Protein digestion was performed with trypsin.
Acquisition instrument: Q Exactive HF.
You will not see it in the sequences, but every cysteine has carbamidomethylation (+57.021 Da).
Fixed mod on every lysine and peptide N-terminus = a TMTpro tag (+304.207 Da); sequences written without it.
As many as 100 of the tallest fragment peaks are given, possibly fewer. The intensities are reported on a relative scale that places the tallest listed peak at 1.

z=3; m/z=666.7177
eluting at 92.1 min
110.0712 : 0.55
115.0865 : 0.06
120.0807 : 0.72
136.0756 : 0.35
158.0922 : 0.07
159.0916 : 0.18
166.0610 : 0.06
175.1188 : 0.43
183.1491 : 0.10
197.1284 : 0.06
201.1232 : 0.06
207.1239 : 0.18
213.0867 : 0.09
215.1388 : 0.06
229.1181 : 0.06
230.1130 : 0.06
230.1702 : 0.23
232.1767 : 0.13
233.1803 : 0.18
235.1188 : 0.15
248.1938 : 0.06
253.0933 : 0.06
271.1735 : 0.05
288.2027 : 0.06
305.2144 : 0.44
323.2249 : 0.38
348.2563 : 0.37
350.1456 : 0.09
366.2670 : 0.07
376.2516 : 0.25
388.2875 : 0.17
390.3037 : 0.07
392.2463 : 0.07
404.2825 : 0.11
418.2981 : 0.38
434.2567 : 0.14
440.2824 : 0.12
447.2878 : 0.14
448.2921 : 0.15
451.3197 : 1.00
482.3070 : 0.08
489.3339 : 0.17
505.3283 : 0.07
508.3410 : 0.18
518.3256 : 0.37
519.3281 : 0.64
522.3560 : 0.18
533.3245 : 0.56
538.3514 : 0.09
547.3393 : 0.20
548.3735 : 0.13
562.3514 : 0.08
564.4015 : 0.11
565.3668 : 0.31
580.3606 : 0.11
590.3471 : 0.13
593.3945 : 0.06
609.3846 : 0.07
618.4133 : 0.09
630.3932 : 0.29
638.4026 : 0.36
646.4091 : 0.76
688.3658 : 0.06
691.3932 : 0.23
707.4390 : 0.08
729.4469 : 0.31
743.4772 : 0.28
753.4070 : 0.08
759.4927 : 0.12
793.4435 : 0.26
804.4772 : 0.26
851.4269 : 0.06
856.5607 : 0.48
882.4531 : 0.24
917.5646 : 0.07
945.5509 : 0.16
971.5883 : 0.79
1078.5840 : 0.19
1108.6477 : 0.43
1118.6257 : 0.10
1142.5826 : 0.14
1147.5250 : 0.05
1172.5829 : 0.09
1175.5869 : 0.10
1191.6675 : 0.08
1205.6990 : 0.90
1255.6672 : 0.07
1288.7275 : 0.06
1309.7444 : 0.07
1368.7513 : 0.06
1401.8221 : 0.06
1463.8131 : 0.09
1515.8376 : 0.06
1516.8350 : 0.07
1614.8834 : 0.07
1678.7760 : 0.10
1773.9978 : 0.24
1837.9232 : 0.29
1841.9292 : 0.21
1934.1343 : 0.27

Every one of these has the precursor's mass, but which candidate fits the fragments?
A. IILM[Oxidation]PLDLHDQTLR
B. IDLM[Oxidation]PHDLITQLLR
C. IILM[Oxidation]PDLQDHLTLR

It is B, IDLM[Oxidation]PHDLITQLLR. Matched b and y ions by option: 3 for A, 15 for B and 3 for C.

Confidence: 99%
Ions assigned: y1 175.1188; y2 288.2027; y5 630.3932; y6 743.4772; y7 856.5607; y8 971.5883; y9 1108.6477; y10 1205.6990; b1 418.2981; b2 533.3245; b3 646.4091; b4 793.4435; b7 1142.5826; b8 1255.6672; b9 1368.7513; y1-NH3 158.0922; y2-NH3 271.1735; y12-CH4SO 1401.8221; b4-CH4SO 729.4469; b7-CH4SO 1078.5840; b8-CH4SO 1191.6675; a1 390.3037; a2 505.3283; a3 618.4133; int PHD 350.1456; Imm-H 110.0712; cleaved tag 305.2144